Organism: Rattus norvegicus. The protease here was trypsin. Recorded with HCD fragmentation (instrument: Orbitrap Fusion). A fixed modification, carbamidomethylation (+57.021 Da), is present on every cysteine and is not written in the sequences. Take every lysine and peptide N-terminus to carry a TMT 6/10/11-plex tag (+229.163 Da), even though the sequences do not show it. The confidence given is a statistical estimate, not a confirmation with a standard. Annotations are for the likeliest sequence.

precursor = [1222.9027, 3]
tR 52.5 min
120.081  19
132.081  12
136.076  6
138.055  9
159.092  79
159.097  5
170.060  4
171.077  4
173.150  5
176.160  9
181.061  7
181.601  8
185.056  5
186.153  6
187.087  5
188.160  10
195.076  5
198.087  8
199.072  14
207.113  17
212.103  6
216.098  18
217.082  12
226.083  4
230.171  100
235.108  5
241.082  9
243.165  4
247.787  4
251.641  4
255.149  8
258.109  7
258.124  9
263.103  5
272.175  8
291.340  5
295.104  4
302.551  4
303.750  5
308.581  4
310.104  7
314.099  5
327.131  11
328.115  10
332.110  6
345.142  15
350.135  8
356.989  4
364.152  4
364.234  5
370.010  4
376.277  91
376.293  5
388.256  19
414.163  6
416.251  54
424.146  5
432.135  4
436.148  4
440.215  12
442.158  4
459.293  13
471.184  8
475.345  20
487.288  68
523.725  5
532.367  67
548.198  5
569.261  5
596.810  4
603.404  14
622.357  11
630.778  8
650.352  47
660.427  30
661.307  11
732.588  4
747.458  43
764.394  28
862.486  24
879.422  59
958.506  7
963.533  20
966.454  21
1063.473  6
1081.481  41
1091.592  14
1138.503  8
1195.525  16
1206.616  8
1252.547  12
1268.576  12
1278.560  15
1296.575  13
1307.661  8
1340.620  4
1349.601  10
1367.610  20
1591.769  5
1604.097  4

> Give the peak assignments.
[(120.081, "imm(F)"), (136.076, "imm(Y)"), (159.092, "imm(W)"), (198.087, "internal-SQ-H2O"), (199.072, "internal-ES-H2O"), (207.113, "internal-AY-CO"), (216.098, "internal-SQ"), (217.082, "internal-ES"), (230.171, "tag ion"), (235.108, "internal-AY"), (258.109, "internal-QE"), (258.124, "internal-AW"), (263.103, "internal-FD"), (314.099, "internal-DTD-H2O"), (327.131, "internal-SQE-H2O"), (332.110, "internal-DTD"), (345.142, "internal-SQE"), (350.135, "internal-SFD"), (364.152, "internal-ESF"), (376.277, "y1"), (388.256, "a1"), (416.251, "b1"), (432.135, "internal-NDSD"), (459.293, "a2"), (475.345, "y2"), (487.288, "b2"), (532.367, "y3"), (603.404, "y4"), (622.357, "a3"), (650.352, "b3"), (660.427, "y5"), (747.458, "y6"), (764.394, "b4"), (862.486, "y7"), (879.422, "b5"), (963.533, "y8"), (966.454, "b6"), (1063.473, "b7-H2O"), (1081.481, "b7"), (1091.592, "y9"), (1138.503, "b8"), (1195.525, "b9"), (1206.616, "y10"), (1268.576, "a10"), (1278.560, "b10-H2O"), (1296.575, "b10"), (1307.661, "y11"), (1349.601, "b11-H2O"), (1367.610, "b11")]

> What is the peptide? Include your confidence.
WAYNDSDGGTAWLSQESFDTDQTDSGAGVK
How sure: 99%
Close rivals: n/a

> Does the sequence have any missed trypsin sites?
Missed cleavages: none.

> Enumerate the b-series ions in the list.
b1, b2, b3, b4, b5, b6, b7, b8, b9, b10 and b11.